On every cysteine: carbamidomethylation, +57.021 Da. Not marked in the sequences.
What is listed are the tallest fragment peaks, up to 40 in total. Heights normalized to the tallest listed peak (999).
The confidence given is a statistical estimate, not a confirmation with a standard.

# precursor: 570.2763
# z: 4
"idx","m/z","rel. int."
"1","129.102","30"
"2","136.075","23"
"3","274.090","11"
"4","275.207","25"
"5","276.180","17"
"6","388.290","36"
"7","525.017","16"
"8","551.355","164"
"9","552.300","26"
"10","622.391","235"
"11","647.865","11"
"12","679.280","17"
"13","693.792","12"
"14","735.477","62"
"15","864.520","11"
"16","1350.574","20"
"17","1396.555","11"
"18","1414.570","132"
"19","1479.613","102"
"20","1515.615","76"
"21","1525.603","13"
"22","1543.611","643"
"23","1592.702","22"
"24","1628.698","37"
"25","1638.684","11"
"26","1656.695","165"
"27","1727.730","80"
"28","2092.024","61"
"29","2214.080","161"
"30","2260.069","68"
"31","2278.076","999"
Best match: ADLEM[+15.9949]QIESLTEELAYLKK plus a calcium ion in place of two protons (+37.947 Da), site not determined
Estimated confidence: 40%
Competing matches: anything else [60%]
Annotated peaks:
275.207  y2 +KK
388.290  y3 +L
551.355  y4 +Y
276.180  y4 2+
622.391  y5 +A
735.477  y6 +L
864.520  y7 +E
647.865  y11 2+
2092.024  y17
1414.570  b12
1543.611  b13 +E
1656.695  b14 +L
1727.730  b15 +A
129.102  y1-H2O
1350.574  b12-CH4SO
1396.555  b12-H2O
1479.613  b13-CH4SO
1525.603  b13-H2O
1592.702  b14-CH4SO
1638.684  b14-H2O
1515.615  a13
1628.698  a14
2278.076  p
136.075  imm. Y

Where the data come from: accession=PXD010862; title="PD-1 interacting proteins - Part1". The sample analysed here came from Mus musculus. Proteins were cut into peptides with trypsin. Measured on Orbitrap Fusion Lumos. Fragments with a clear isotope pattern were recalculated as singly charged ions.